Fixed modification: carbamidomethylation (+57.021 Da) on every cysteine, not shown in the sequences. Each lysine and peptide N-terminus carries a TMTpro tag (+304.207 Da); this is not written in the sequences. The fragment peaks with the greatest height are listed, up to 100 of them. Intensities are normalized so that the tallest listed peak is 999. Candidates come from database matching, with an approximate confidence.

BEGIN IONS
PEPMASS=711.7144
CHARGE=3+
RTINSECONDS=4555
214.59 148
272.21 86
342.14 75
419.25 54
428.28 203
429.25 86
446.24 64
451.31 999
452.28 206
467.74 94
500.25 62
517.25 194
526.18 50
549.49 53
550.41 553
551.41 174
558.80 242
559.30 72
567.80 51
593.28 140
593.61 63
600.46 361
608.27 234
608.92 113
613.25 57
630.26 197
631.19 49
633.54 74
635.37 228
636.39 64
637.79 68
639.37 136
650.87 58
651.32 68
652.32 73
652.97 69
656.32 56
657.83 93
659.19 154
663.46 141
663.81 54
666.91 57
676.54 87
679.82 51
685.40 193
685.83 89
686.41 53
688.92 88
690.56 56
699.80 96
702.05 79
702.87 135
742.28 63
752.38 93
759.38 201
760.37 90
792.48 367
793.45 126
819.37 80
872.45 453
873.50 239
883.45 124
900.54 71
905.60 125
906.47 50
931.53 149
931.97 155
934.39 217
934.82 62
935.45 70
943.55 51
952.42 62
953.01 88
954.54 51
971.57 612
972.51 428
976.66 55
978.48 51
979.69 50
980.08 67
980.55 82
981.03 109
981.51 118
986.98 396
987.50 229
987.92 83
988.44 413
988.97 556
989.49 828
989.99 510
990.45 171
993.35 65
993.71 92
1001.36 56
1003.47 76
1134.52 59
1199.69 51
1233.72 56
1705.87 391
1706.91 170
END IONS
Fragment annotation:
m/z 272.21: y2
m/z 428.28: y3
m/z 214.59: y3++
m/z 656.32: y5
m/z 900.54: y7
m/z 500.25: y8++
m/z 1199.69: y10
m/z 600.46: y10++
m/z 657.83: y11++
m/z 419.25: b1
m/z 593.28: b3
m/z 690.56: b4
m/z 819.37: b5
m/z 934.39: b6
m/z 467.74: b6++
m/z 1134.52: b8
m/z 567.80: b8++
m/z 1233.72: b9
m/z 1705.87: b13
m/z 931.97: b14++
m/z 980.08: b15++
m/z 526.18: y4-NH3
m/z 639.37: y5-NH3
m/z 752.38: y6-NH3
m/z 883.45: y7-NH3
m/z 558.80: b8-H2O++
m/z 608.27: b9-H2O++
m/z 1706.91: b13 isotope
Putative IDs:
* NSSPEDVTVMILDRPR [0.99]
Modifications: only the fixed ones
Formula: C84[13C]7H154N24[15N]2O30S
Protein match: Fructose-1,6-bisphosphatase (KY5_5173c, A0A291QEP9)
Protein positions: 168-183
Protein's organism: Streptomyces formicae
Observed mass: 2132.121 Da
Order not shown by the fragments: V7-T8, M10-I11, L12-D13

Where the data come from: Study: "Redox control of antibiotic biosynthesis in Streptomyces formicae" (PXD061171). The sample originates from Streptomyces formicae. Conditions of this sample: material: whole-cell biomass; medium: SFM agar; time: 5 days growth. The enzyme used for digestion was trypsin. Instrument used: Orbitrap Eclipse. Fragmentation used: CID. MS2 resolution: low (0.5 m/z tolerance).